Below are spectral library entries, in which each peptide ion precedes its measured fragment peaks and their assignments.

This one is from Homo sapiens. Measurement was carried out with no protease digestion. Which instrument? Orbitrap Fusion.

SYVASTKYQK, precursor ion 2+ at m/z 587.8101
- 110.0712|56
- 129.1023|211 (y1-H2O)
- 136.0759|145 (imm. Y)
- 143.1180|38 (internal VA-CO)
- 147.1128|69 (y1)
- 159.0764|37 (internal AS)
- 171.1132|39 (internal VA)
- 187.0714|54
- 212.1400|39 (internal TK-H2O)
- 223.1080|999 (a2)
- 230.1501|58 (internal TK)
- 235.1446|42
- 251.1027|556 (b2)
- 258.1451|50 (y2-NH3)
- 292.1298|51 (internal YQ)
- 350.1714|120 (b3)
- 413.2275|49 (y7(2+))
- 438.2359|159 (y3)
- 462.7626|48 (y8(2+))
- 480.2469|47 (internal STKY)
- 533.2724|84
- 538.2648|42
- 551.2833|126
- 566.3307|79 (y4)
- 590.2938|47
- 608.3033|38
- 632.3401|42
- 635.3163|59
- 636.3181|94
- 650.3529|81 (y5-NH3)
- 667.3798|140 (y5)
- 679.3430|86
- 754.4105|338 (y6)
- 778.4104|50
- 807.4371|64 (y7-H2O)
- 808.4229|36 (y7-NH3)
- 825.4478|813 (y7)
- 915.4523|38
- 924.5162|413 (y8)
- 1046.5477|56
Match confidence: very strong, 99%

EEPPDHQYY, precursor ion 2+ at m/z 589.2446
- 102.0548|224 (a1)
- 129.1024|134
- 136.0758|657 (imm. Y)
- 165.0547|99
- 173.4406|538
- 182.0819|282 (y1)
- 195.0771|173
- 213.0876|246
- 231.0973|484 (a2)
- 241.0827|174 (b2-H2O)
- 259.0931|115 (b2)
- 288.1320|441
- 314.7554|115
- 314.7775|104
- 350.1455|158 (internal PDH)
- 355.6674|292
- 419.0268|153
- 419.0702|101
- 419.2065|119
- 447.2000|629 (internal PPDH)
- 460.2030|277 (y7(2+))
- 478.2076|341 (internal PDHQ)
- 524.2596|122
- 532.2738|162
- 532.7766|411
- 558.2279|112
- 575.2631|535 (internal PPDHQ)
- 610.2652|314 (y4)
- 641.2719|318 (internal PDHQY)
- 710.3301|222
- 738.3225|474 (internal PPDHQY)
- 757.3430|110
- 805.3156|151 (y6-NH3)
- 805.4007|104
- 815.3314|137 (b7-H2O)
- 822.3485|363 (y6)
- 874.1984|151
- 919.3946|999 (y7)
- 1079.5574|114
- 1159.6016|511
Match confidence: very strong, 99%

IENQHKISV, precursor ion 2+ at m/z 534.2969
- 110.0714|340 (imm. H)
- 129.1021|799
- 159.1129|157
- 201.1237|527 (internal IS)
- 205.1184|542 (y2)
- 215.1392|770 (a2)
- 229.1185|237
- 243.1340|533 (b2)
- 260.1968|221
- 266.1256|184 (internal QH)
- 266.1612|412 (internal HK)
- 354.1411|149
- 380.1674|173 (internal NQH)
- 432.2395|152 (b7(2+))
- 446.2977|339 (y4)
- 482.1996|396
- 508.2626|359 (internal NQHK)
- 581.2682|426
- 583.3566|371 (y5)
- 594.2993|156 (a5)
- 611.2435|228
- 619.2957|206
- 621.3478|521
- 622.2957|215 (b5)
- 624.3824|175
- 637.3066|369
- 708.3817|185
- 710.3098|503
- 732.3789|304 (b6-H2O)
- 733.3606|150 (b6-NH3)
- 750.3899|999 (b6)
- 809.3728|186
- 825.4589|735 (y7)
- 837.4237|187
- 840.4581|419
- 863.4738|330 (b7)
- 936.4943|634 (y8-H2O)
- 954.4973|599 (y8)
- 969.4991|245
- 1067.5889|673 (p)
Match confidence: very strong, 99%

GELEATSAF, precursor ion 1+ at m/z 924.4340
- 159.0766|234 (a2)
- 166.0868|148 (y1)
- 171.0766|154
- 173.0925|169
- 173.4392|206
- 183.0769|126
- 187.0716|730 (b2)
- 201.0872|143
- 213.0872|128
- 215.1391|189
- 224.1032|125
- 237.1234|286 (y2)
- 242.1140|397 (internal ATS-H2O)
- 243.1344|999
- 258.1089|250
- 260.1246|124 (internal ATS)
- 274.1042|182
- 284.1237|187 (internal EAT-H2O)
- 288.1197|183
- 300.1558|619 (b3)
- 302.1352|117 (internal EAT)
- 310.1038|117
- 313.1507|207
- 314.1719|485 (internal LEA)
- 316.1143|139
- 326.1707|158
- 327.1309|209
- 335.1354|154
- 341.1460|121
- 353.1456|177
- 387.1514|140
- 401.2039|141 (a4)
- 423.1891|252
- 429.1989|230 (b4)
- 442.1937|114
- 455.2141|223
- 472.2422|114
- 552.2311|140
- 569.2584|138
- 652.2948|121
Match confidence: very strong, 98%